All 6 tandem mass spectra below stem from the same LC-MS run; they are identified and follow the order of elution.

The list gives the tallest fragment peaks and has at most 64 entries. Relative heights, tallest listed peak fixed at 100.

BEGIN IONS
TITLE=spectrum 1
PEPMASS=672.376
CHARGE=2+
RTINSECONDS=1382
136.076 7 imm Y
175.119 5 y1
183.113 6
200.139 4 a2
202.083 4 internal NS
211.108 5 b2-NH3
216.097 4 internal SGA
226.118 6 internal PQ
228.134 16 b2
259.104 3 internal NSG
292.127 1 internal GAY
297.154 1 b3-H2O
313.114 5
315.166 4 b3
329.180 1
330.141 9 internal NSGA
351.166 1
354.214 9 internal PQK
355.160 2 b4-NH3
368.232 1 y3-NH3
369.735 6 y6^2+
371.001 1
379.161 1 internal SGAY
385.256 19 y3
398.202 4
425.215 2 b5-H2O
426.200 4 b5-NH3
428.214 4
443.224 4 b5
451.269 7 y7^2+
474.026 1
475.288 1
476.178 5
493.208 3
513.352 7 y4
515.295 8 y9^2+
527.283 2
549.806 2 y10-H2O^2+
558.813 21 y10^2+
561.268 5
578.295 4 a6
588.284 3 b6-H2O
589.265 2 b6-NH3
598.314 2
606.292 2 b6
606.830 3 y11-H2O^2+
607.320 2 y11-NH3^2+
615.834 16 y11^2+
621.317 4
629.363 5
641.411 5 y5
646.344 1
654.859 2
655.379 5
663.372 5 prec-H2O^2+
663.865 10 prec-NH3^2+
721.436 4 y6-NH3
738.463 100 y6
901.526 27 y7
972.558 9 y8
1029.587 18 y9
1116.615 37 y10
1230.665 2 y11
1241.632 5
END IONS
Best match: LNSGAYPQKPLR (0.99)

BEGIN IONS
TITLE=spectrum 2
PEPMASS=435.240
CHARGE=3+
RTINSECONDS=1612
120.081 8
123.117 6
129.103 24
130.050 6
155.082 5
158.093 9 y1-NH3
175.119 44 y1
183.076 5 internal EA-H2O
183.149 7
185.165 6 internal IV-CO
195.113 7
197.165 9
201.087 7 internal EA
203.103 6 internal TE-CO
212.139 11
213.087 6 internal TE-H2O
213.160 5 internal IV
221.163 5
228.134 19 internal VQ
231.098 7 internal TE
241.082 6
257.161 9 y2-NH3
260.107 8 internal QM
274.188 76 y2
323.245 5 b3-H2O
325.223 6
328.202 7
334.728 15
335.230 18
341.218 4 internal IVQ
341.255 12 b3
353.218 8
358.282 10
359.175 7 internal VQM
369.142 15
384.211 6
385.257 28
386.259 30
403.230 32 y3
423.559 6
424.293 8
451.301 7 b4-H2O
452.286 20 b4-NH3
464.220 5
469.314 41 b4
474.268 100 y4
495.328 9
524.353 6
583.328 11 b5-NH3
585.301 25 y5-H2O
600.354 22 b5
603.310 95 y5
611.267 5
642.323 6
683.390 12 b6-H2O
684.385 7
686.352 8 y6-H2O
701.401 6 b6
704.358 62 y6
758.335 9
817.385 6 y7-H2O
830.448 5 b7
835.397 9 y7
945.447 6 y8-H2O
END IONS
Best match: KIVQMTEAEVR (0.99)

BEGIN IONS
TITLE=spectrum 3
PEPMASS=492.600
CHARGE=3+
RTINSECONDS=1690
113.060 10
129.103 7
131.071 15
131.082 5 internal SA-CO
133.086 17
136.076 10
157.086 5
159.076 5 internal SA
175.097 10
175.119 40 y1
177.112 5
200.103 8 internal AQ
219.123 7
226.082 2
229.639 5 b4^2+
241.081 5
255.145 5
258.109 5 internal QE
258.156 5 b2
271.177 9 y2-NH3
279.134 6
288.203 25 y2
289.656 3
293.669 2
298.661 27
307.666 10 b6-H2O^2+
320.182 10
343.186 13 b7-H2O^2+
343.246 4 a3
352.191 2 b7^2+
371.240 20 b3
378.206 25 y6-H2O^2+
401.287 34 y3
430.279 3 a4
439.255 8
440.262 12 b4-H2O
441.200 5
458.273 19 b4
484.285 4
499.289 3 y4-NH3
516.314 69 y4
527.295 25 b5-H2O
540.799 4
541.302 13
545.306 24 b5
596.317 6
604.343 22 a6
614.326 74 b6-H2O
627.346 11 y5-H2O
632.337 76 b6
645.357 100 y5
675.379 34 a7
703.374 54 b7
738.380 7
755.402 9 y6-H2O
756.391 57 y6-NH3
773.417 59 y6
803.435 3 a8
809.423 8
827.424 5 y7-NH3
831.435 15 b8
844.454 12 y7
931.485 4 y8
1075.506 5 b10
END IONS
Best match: RTLSSSAQEDIIR (0.99)

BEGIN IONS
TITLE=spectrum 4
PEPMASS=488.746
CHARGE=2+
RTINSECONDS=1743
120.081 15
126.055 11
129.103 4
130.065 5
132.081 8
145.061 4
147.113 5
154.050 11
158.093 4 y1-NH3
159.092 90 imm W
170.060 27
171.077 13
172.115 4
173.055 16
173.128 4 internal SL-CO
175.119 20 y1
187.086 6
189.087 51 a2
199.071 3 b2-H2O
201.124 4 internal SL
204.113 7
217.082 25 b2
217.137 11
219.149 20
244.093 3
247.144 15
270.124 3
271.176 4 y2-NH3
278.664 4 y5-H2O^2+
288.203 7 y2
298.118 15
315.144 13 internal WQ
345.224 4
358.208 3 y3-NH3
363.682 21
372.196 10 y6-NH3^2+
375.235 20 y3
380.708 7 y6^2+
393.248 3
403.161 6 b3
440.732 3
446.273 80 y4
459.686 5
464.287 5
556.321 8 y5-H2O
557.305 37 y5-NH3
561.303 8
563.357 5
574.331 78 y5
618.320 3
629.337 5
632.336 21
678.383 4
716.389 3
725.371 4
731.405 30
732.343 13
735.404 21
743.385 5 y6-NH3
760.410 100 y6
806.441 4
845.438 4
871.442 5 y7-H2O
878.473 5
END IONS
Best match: SEWQASLR (0.99)

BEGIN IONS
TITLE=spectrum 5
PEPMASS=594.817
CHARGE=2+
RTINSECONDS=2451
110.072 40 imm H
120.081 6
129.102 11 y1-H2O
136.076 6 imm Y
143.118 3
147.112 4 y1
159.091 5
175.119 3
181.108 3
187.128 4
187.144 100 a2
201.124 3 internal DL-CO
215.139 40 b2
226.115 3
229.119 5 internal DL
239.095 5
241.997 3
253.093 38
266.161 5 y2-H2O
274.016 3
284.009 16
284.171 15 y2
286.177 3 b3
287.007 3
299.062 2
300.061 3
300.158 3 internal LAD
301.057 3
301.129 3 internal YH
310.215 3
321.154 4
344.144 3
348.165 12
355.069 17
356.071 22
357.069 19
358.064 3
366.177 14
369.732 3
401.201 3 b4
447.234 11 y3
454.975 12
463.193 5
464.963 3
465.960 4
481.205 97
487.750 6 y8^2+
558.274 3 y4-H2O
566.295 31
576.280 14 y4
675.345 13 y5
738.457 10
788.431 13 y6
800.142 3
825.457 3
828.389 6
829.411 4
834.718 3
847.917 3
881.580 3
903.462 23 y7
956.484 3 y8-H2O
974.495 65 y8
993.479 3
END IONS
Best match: TLADLVEYHK (0.99)

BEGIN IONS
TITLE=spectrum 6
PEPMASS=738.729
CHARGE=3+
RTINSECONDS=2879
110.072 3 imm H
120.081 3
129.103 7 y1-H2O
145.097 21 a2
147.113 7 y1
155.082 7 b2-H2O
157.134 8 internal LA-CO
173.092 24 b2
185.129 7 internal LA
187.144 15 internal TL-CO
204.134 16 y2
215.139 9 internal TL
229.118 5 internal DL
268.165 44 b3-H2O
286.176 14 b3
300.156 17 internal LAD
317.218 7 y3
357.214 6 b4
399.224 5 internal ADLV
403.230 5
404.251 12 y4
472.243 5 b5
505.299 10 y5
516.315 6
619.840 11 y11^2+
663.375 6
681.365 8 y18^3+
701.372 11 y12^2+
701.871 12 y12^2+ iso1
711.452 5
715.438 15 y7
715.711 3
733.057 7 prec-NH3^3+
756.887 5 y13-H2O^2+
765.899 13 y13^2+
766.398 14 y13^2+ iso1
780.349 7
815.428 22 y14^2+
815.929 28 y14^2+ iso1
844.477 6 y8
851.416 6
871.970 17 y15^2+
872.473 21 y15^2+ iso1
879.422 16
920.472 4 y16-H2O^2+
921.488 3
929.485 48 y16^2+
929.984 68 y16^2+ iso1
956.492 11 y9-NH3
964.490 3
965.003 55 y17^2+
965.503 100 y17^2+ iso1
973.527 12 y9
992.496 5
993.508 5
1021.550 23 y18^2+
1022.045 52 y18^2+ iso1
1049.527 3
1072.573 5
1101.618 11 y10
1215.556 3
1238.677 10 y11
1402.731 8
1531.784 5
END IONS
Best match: ATLADLVEYHKEEPITSLGK (0.99)

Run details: Derived from Homo sapiens. Which fragmentation method? HCD.